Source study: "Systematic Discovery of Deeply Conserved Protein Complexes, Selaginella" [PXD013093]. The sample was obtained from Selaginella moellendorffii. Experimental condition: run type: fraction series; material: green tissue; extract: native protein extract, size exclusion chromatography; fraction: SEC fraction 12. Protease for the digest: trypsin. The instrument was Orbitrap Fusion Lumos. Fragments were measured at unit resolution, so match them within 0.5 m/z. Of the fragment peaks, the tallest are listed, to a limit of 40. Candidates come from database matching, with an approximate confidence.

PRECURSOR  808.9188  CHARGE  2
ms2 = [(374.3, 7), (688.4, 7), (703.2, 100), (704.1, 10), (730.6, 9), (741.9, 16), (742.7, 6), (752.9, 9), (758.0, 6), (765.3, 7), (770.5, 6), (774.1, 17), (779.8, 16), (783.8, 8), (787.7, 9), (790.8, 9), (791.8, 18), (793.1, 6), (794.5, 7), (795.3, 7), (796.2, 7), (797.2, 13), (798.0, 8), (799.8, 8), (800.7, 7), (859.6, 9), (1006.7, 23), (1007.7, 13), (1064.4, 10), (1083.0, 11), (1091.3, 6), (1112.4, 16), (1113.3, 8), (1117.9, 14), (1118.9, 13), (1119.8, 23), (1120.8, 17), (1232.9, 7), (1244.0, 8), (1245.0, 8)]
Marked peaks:
| m/z | ion |
|---|---|
| 374.3 | y3 +QAR |
| 730.6 | y6 +DQI |
| 859.6 | y7 +E |
| 1006.7 | y8 +M[+15.9949] |
| 1119.8 | y9 +I |
| 1232.9 | y10 +L |
| 1244.0 | b11 |
| 1007.7 | y8 M+1 |
| 1120.8 | y9 M+1 |
Assignment: ELAALIM[+15.9949]EDQIQAR
Estimated confidence: strong, 90%
Modifications: oxidation on M7 | Intensity explained: 23% | Cleavages seen: 6 of 13 | Measured neutral mass: 1615.823 Da | Order not shown by the fragments: E1-A4, D9-I11, Q12-R14